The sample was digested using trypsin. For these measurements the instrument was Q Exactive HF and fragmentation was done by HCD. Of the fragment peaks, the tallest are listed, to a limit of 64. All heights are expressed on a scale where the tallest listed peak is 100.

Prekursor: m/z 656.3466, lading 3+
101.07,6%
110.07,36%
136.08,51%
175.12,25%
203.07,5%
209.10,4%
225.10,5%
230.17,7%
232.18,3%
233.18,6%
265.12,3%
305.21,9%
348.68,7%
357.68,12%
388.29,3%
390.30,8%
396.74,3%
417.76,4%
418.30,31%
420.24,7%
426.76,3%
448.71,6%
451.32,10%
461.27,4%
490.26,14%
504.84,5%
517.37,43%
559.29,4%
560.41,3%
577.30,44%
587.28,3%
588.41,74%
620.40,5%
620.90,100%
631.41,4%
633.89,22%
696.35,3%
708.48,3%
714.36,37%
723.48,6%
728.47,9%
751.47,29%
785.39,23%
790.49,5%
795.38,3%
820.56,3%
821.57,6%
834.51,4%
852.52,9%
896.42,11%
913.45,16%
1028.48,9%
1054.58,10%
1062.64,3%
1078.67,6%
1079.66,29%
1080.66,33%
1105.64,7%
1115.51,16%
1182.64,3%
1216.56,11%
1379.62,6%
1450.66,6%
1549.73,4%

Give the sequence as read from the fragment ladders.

The precursor, m/z 656.3466 with charge state 3+, has neutral mass 1966.018 Da.

With water plus a proton (19.018) as the starting point, the y ladder from the C-terminus reads:
y1 175.12: +156.10 = R
y? 490.26: +315.14 = a gap, perhaps E + W
y? 577.30: +87.04 = S
y? 714.36: +137.06 = H
y? 785.39: +71.03 = A
y? 913.45: +128.06 = Q
y? 1028.48: +115.03 = D
y? 1115.51: +87.03 = S
y? 1216.56: +101.05 = T
y? 1379.62: +163.06 = Y
y? 1450.66: +71.04 = A
y? 1549.73: +99.07 = V
Difference between MH+ and the last y ion: 417.30 = L/I with the terminal +304.21

Here is the b series, read from the N-terminus and starting from a proton (1.007):
b1 418.30: +417.29 = L/I with the terminal +304.21
b2 517.37: +99.07 = V
b3 588.41: +71.04 = A
b4 751.47: +163.06 = Y
b5 852.52: +101.05 = T
b7 1054.58: +202.06 = a gap, perhaps A + M, or C + V, or D + S
b8 1182.64: +128.06 = Q

The steps fix (+304.21)-LVAYTSDQAHS[315.14]R, where a mass stands for residues that they leave open. Any L could be I.

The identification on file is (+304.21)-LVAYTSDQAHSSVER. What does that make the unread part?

Gap 315.14 -> SVE (315.143)
The peptide's calculated mass is 1966.008 Da.

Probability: 99%
Matched peaks:
101.07 → imm(Q)
110.07 → imm(H)
136.08 → imm(Y)
175.12 → y1
203.07 → int(SD)
209.10 → int(AH)
225.10 → int(HS)
265.12 → int(YT)
305.21 → tag ion
348.68 → y6-H2O(2+)
357.68 → y6(2+)
390.30 → a1
418.30 → b1
448.71 → y8-NH3(2+)
490.26 → y4
517.37 → b2
559.29 → y5-H2O
560.41 → a3
577.30 → y5
588.41 → b3
696.35 → y6-H2O
714.36 → y6
723.48 → a4
751.47 → b4
785.39 → y7
834.51 → b5-H2O
852.52 → b5
896.42 → y8-NH3
913.45 → y8
1028.48 → y9
1054.58 → b7
1115.51 → y10
1182.64 → b8
1216.56 → y11
1379.62 → y12
1450.66 → y13
1549.73 → y14